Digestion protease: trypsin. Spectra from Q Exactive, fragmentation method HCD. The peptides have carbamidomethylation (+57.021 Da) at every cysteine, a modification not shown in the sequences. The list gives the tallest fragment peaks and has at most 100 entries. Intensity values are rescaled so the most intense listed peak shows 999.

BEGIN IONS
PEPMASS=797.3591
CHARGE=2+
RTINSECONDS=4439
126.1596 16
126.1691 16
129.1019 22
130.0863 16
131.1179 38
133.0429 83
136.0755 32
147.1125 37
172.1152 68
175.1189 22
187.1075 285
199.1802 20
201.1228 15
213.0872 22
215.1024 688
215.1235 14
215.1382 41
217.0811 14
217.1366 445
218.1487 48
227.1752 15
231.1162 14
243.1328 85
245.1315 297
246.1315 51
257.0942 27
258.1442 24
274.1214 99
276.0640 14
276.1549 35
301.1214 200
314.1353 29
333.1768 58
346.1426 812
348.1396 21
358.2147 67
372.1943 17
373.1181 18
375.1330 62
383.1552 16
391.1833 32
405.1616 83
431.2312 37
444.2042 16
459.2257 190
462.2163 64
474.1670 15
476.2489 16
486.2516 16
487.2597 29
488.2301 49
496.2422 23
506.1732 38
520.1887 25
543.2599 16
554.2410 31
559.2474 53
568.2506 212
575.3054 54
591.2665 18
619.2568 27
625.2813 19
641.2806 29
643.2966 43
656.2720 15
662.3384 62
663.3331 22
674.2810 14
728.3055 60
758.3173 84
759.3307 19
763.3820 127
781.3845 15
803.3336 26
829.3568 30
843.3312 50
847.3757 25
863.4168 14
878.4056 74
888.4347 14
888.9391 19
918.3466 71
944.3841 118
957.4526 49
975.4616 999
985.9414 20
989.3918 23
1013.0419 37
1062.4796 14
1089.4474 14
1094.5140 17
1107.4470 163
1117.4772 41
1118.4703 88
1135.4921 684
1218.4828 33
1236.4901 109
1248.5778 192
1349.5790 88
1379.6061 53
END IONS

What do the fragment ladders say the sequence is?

The precursor at m/z 797.3591, charge 2+, has a neutral mass of 1592.704 Da.

Starting from water plus a proton (19.018), the y series reads from the C-terminus:
y1 147.1125: +128.0947 = K
y2 218.1487: +71.0362 = A
y3 333.1768: +115.0281 = D
y4 462.2163: +129.0395 = E
y5 575.3054: +113.0891 = L/I
y6 662.3384: +87.0330 = S
y7 763.3820: +101.0436 = T
y8 878.4056: +115.0236 = D
y9 975.4616: +97.0560 = P
y10 1135.4921: +160.0305 = C(+57.02)
y11 1248.5778: +113.0857 = L/I
y12 1379.6061: +131.0283 = M
From the final y ion to the whole peptide (MH+): 214.10 = a gap that may be D + V (this step gives no order)

The b-ion series, read from the N-terminus, with a start of 1.007 (one proton):
b2 215.1024: +214.0951 = a gap that may be D + V (this step gives no order)
b3 346.1426: +131.0402 = M
b4 459.2257: +113.0831 = L/I
b5 619.2568: +160.0311 = C(+57.02)

Reading, N- to C-terminus: {214.0951}MLCPDTSLEDAK (unresolved stretches are given as masses). Mass does not tell L from I, so L stands for either.

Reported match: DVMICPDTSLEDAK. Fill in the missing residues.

214.0951: DV, 214.095 by calculation
Its calculated mass is 1592.706 Da, and the precursor gives 1592.704.

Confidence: 0.99
Fragment assignments:
129.10	y1-H2O
130.09	y1-NH3
133.04	C(cam) immonium
147.11	y1
187.11	a2
201.12	y2-NH3
213.09	int. PD
215.10	b2
215.14	int. LE-CO
217.08	int. DT
217.14	int. MI-CO
218.15	y2
231.12	int. VM
243.13	int. LE
245.13	int. MI
274.12	int. IC
314.14	int. PDT
333.18	y3
346.14	b3
373.12	int. CPD
405.16	int. MIC
431.23	a4
444.20	y4-H2O
459.23	b4
462.22	y4
474.17	int. CPDT
488.23	y9(2+)
559.25	y10-H2O(2+)
568.25	y10(2+)
575.31	y5
619.26	b5
643.30	int. PDTSLE
662.34	y6
763.38	y7
878.41	y8
957.45	y9-H2O
975.46	y9
1117.48	y10-H2O
1118.47	y10-NH3
1135.49	y10
1248.58	y11
1379.61	y12